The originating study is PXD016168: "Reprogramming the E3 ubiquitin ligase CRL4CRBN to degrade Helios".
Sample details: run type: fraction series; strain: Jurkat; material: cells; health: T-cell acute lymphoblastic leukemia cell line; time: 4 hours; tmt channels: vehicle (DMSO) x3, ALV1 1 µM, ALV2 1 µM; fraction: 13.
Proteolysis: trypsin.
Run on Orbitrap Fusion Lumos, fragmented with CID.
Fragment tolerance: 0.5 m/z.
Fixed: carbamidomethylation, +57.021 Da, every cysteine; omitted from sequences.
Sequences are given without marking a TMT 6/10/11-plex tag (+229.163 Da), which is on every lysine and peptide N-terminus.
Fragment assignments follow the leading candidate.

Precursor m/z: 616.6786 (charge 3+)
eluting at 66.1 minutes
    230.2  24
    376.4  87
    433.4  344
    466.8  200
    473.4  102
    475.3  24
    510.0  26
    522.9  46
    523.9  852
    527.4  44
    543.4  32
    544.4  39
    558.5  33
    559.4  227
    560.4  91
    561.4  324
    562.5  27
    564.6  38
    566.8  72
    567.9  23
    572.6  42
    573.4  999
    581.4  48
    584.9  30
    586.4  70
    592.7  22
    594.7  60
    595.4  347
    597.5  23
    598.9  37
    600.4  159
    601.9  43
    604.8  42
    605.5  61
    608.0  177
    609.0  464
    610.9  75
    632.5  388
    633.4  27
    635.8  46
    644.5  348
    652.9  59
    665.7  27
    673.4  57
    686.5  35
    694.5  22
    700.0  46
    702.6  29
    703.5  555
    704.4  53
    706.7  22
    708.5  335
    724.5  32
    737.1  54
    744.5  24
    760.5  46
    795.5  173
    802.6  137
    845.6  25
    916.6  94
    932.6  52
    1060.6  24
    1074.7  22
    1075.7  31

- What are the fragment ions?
  376.4 y1 +K, 433.4 y2 +G, 632.5 y4 +AQ, 703.5 y5 +A, 802.6 y6 +V, 916.6 y7 +N, 527.4 y8^2+ +H, 744.5 y12^2+, 724.5 b4, 795.5 b5 +A, 932.6 b6 +H, 466.8 b6^2+, 523.9 b7^2+ +N, 573.4 b8^2+ +V, 609.0 b9^2+ +A, 708.5 b11^2+ +AQ, 737.1 b12^2+ +G, 686.5 y5-NH3, 561.4 y3 or b3, 644.5 y10^2+ or b10^2+, 633.4 y4 isotope, 704.4 y5 isotope

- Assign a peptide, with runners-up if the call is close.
  MISYAHNVAAQGK (99%)

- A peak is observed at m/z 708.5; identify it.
  m/z 708.5 corresponds to b11^2+, i.e. the first 11 residues (MISYAHNVAAQ), charge 2+.

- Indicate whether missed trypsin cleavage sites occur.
  None.

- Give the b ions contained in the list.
  b4, b5, b6, b7, b8, b9, b11 and b12.

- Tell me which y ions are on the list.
  y1, y2, y4, y5, y6, y7, y8 and y12.